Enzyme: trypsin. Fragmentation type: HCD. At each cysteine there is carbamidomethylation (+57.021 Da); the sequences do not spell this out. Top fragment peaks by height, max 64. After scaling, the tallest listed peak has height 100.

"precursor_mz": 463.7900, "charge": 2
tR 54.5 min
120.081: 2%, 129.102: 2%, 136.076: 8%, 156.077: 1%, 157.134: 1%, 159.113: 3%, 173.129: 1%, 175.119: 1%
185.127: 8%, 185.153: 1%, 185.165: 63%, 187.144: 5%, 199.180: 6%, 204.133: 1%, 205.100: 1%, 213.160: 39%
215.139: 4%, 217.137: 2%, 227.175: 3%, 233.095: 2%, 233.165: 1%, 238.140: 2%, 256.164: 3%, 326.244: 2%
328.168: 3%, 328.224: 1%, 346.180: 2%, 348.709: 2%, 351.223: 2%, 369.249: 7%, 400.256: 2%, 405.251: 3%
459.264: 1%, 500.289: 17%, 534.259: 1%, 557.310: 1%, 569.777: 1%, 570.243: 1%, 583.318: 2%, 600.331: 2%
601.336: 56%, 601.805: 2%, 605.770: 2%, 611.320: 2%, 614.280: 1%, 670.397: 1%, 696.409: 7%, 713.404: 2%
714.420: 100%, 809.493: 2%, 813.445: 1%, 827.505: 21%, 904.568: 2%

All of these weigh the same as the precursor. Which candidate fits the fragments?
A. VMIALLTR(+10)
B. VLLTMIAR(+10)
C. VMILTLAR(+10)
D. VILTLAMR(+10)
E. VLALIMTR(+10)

The answer is B. Per candidate, the matched b and y ions number 2 for A, 9 for B, 4 for C, 7 for D and 4 for E.

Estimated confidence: 0.99
Ion assignments: y1 (185.13); a2 (185.17); int LT-CO (187.14); int LL-CO (199.18); int TM-CO (205.10); b2 (213.16); int LT (215.14); int LL (227.18); int TM (233.10); y2 (256.16); b3 (326.24); int LTM-H2O (328.17); int LLT (328.22); int LTM (346.18); y6-H2O 2+ (348.71); y3 (369.25); y7-H2O 2+ (405.25); int LLTM (459.26); y4 (500.29); y5 (601.34); y6-H2O (696.41); y6 (714.42); y7-H2O (809.49); y7 (827.51)